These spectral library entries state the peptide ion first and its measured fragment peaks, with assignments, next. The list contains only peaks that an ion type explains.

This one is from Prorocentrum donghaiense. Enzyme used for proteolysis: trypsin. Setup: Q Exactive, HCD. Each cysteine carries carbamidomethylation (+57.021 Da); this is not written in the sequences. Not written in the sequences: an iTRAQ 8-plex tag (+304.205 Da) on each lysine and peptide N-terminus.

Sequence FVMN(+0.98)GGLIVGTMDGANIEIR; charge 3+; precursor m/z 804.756
Peak: 104.053, Intensity: 37 imm(M)
Peak: 157.097, Intensity: 22 VG internal
Peak: 158.091, Intensity: 13 y1-NH3+
Peak: 175.119, Intensity: 55 y1+
Peak: 288.203, Intensity: 56 y2+
Peak: 305.210, Intensity: 21 cleaved tag
Peak: 417.246, Intensity: 16 y3+
Peak: 452.277, Intensity: 69 b1+
Peak: 530.326, Intensity: 13 y4+
Peak: 551.347, Intensity: 67 b2+
Peak: 644.373, Intensity: 18 y5+
Peak: 682.388, Intensity: 42 b3+
Peak: 772.431, Intensity: 99 y7+
Peak: 797.414, Intensity: 38 b4+
Peak: 854.441, Intensity: 11 b5+
Peak: 887.456, Intensity: 56 y8+
Peak: 911.458, Intensity: 86 b6+
Peak: 996.549, Intensity: 25 a7+
Peak: 1018.498, Intensity: 27 y9+
Peak: 1024.542, Intensity: 100 b7+
Peak: 1119.540, Intensity: 14 y10+
Peak: 1137.630, Intensity: 37 b8+
Peak: 1158.555, Intensity: 12 y11-H2O+
Peak: 1176.568, Intensity: 49 y11+
Peak: 1275.631, Intensity: 23 y12+
Probability correct: 0.99

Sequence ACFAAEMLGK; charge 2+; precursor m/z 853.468
Peak: 104.054, Intensity: 15 imm(M)
Peak: 305.213, Intensity: 36 cleaved tag
Peak: 376.250, Intensity: 100 b1+
Peak: 451.318, Intensity: 40 y1+
Peak: 508.343, Intensity: 62 y2+
Peak: 536.280, Intensity: 39 b2+
Peak: 621.426, Intensity: 33 y3+
Peak: 655.355, Intensity: 32 a3+
Peak: 683.349, Intensity: 48 b3+
Peak: 726.394, Intensity: 15 a4+
Peak: 754.388, Intensity: 45 b4+
Peak: 825.424, Intensity: 41 b5+
Peak: 881.510, Intensity: 14 y5+
Peak: 952.558, Intensity: 22 y6+
Peak: 954.461, Intensity: 56 b6+
Peak: 1085.510, Intensity: 32 b7+
Peak: 1198.611, Intensity: 12 b8+
Probability correct: 0.99

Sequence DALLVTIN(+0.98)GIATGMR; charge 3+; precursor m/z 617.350
Peak: 104.053, Intensity: 5 imm(M)
Peak: 158.092, Intensity: 13 y1-NH3+
Peak: 173.092, Intensity: 12 AT internal
Peak: 175.119, Intensity: 46 y1+
Peak: 183.112, Intensity: 7 VT-H2O internal
Peak: 201.123, Intensity: 16 VT internal
Peak: 229.119, Intensity: 16 IN(+0.98) internal
Peak: 420.238, Intensity: 41 b1+
Peak: 491.274, Intensity: 59 b2+
Peak: 535.265, Intensity: 17 y5+
Peak: 576.364, Intensity: 21 a3+
Peak: 604.358, Intensity: 100 b3+
Peak: 705.369, Intensity: 48 y7+
Peak: 717.442, Intensity: 67 b4+
Peak: 816.512, Intensity: 14 b5+
Peak: 820.399, Intensity: 73 y8+
Peak: 899.547, Intensity: 15 b6-H2O+
Peak: 933.476, Intensity: 15 y9+
Probability correct: 0.99